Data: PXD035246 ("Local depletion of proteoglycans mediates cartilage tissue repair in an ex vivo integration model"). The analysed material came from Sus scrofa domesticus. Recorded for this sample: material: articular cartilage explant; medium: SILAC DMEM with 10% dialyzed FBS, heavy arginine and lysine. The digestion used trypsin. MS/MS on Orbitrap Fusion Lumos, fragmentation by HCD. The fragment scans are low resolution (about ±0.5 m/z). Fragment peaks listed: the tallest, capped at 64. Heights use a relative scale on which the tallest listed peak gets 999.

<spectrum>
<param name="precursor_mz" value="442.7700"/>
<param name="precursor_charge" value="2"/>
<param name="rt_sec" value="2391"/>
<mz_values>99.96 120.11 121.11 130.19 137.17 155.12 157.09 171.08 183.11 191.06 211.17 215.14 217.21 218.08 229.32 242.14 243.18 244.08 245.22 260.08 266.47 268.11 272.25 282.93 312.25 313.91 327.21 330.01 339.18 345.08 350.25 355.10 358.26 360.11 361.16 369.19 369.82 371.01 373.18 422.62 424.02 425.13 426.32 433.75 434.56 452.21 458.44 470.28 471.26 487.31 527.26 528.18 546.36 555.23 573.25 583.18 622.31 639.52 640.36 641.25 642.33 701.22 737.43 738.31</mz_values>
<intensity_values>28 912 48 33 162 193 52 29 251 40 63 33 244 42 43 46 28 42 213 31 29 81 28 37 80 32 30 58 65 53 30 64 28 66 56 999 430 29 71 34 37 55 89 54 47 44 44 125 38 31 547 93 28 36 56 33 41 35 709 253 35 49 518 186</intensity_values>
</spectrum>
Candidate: FPLTSAIK(+8) (prob. 0.99)
Bonds covered: 7 of 7 | Observed mass: 883.525 Da | Order not shown by the fragments: none
Annotation:
  137.17 y1-H2O+
  155.12 y1+
  217.21 a2+
  245.22 b2+
  268.11 y2+
  339.18 y3+
  358.26 b3+
  369.19 y7++
  426.32 y4+
  527.26 y5+
  528.18 y5+ iso1
  546.36 b5+
  640.36 y6+
  641.25 y6+ iso1
  737.43 y7+
  738.31 y7+ iso1